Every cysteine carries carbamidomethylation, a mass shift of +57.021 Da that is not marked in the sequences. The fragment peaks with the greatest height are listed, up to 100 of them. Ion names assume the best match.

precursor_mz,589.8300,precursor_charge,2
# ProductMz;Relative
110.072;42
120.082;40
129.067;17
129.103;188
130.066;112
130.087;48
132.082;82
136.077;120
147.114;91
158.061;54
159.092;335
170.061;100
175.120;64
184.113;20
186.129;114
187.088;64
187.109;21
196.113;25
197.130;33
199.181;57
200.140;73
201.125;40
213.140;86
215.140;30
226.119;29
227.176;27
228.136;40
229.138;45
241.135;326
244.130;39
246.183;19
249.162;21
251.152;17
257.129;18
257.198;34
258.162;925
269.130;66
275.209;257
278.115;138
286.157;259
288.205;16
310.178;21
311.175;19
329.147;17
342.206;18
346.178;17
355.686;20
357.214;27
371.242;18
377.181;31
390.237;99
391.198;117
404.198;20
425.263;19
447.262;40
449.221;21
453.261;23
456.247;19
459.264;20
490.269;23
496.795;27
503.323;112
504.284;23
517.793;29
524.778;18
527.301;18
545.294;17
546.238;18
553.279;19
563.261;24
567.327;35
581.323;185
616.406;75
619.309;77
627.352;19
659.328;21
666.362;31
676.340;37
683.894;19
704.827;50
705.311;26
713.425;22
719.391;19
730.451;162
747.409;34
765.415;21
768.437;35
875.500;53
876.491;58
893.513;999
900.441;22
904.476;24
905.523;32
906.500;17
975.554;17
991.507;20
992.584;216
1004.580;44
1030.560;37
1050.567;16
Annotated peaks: 147.11 y1; 275.21 y2; 390.24 y3; 503.32 y4; 616.41 y5; 730.45 y6; 893.51 y7; 447.26 y7(2+); 992.58 y8; 496.80 y8(2+); 286.16 b2; 449.22 b3; 563.26 b4; 129.10 y1-H2O; 130.09 y1-NH3; 257.20 y2-H2O; 713.43 y6-NH3; 357.21 y6-NH3(2+); 875.50 y7-H2O; 876.49 y7-NH3; 975.55 y8-NH3; 546.24 b4-NH3; 659.33 b5-NH3; 258.16 a2; 581.32 parent-NH3(2+); 199.18 internal IL-CO; 200.14 internal NI-CO; 227.18 internal IL; 228.14 internal NI; 244.13 internal DK; 278.12 internal YN; 342.21 internal ILD; 377.18 internal VYN; 391.20 internal YNI; 456.25 internal NILD; 490.27 internal VYNI; 504.28 internal YNIL; 136.08 imm. Y; 159.09 imm. W
Rank 1: WVYNILDKK
Posterior probability: 0.99
PTMs: none | Elemental formula: C57H87N13O14 | Theoretical neutral mass: 1177.6495 Da | Matched intensity: 68% | Source protein: m7GpppX diphosphatase (DCPS, Q96C86) | Location: 175-183 | Taxon: Homo sapiens | Measured neutral mass: 1177.645 Da

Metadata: Sample species: Homo sapiens. Fragmentation | HCD.